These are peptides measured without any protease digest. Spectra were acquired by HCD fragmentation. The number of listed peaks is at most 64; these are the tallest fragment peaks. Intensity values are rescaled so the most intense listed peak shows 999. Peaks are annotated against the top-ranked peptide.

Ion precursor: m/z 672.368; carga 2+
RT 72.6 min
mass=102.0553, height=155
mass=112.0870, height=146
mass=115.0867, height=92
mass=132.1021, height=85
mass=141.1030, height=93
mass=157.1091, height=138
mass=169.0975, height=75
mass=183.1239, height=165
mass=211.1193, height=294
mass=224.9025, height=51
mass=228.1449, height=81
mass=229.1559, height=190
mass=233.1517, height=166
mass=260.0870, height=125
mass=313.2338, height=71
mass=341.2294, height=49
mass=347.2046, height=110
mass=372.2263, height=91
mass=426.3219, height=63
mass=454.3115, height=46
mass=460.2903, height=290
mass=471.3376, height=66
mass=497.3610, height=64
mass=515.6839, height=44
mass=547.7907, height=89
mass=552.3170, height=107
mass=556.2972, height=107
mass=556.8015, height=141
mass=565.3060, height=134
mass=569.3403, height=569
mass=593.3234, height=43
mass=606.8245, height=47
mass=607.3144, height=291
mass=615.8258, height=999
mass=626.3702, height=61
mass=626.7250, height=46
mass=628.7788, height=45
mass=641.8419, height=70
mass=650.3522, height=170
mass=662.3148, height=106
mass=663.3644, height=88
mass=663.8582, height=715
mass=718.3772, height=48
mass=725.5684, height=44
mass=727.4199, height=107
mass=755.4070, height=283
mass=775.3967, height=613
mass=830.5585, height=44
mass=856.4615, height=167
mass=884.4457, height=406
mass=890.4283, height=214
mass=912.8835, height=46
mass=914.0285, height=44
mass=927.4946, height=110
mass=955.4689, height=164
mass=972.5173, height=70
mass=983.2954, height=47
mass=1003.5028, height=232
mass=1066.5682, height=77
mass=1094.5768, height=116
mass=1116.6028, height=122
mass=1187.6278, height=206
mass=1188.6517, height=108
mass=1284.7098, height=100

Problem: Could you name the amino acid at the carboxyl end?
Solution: L/I, that is, leucine or isoleucine.

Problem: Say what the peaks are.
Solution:
y1 132.10
y2 233.15
y4 460.29
y6 718.38
y7 775.40
y8 890.43
y9 1003.50
y10 1116.60
y11 1187.63
b2 228.14
b3 341.23
b4 454.31
b5 569.34
b6 626.37
b7 755.41
b8 884.45
b9 955.47
b10^2 556.30
b11^2 606.82
y3-NH3 372.23
b2-NH3 211.12
b5-NH3 552.32
b10-NH3 1094.58
b10-NH3^2 547.79
a3 313.23
a4 426.32
a9 927.49
precursor-H2O^2 663.36
precursor-NH3^2 663.86
imm E 102.06
imm R-NH3 112.09
b10^2 isotope 556.80

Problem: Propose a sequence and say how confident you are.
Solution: RAILDGEEARTI 99%

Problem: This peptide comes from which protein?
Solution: Apolipoprotein B receptor (APOBR, Q0VD83), residues 293 to 304.

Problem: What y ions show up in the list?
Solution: y1, y2, y4, y6, y7, y8, y9, y10 and y11.

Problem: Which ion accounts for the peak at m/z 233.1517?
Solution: The ion at m/z 233.1517 is y2, corresponding to the last 2 residues (TI), charge 1+.

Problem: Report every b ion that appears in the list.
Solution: b2, b3, b4, b5, b6, b7, b8, b9, b10 and b11.